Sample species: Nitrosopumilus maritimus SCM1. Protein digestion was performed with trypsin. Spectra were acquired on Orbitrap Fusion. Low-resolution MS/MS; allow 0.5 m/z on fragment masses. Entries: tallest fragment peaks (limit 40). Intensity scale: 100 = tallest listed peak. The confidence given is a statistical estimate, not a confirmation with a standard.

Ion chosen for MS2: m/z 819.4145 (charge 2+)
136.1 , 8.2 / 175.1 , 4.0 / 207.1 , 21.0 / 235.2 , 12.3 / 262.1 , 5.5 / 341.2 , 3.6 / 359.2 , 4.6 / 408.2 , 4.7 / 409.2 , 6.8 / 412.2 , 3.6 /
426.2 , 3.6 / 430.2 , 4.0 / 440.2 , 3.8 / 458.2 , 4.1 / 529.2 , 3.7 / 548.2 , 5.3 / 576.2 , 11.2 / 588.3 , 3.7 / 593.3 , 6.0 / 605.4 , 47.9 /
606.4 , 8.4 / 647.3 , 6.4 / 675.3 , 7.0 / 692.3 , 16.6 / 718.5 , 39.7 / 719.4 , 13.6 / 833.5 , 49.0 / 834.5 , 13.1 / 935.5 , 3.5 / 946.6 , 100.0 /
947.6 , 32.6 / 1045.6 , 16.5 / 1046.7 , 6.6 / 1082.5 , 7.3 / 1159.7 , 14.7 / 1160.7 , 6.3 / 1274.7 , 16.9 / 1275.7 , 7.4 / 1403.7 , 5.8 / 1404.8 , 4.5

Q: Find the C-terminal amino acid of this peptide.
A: R (arginine).

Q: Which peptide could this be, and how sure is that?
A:
#1 AYEDNVIDLPVFSR (99%)

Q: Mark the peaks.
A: 136.1 (immonium Y) | 175.1 (y1) | 207.1 (a2) | 235.2 (b2) | 262.1 (y2) | 408.2 (y7-H2O^2) | 409.2 (y3) | 576.2 (b5-NH3) | 588.3 (y5-NH3) | 593.3 (b5) | 605.4 (y5) | 606.4 (y5+i) | 675.3 (b6-NH3) | 692.3 (b6) | 718.5 (y6) | 719.4 (y6+i) | 833.5 (y7) | 834.5 (y7+i) | 946.6 (y8) | 947.6 (y8+i) | 1045.6 (y9) | 1046.7 (y9+i) | 1159.7 (y10) | 1160.7 (y10+i) | 1274.7 (y11) | 1275.7 (y11+i) | 1403.7 (y12) | 1404.8 (y12+i)

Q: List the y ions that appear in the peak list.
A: y1, y2, y3, y5, y6, y7, y8, y9, y10, y11 and y12.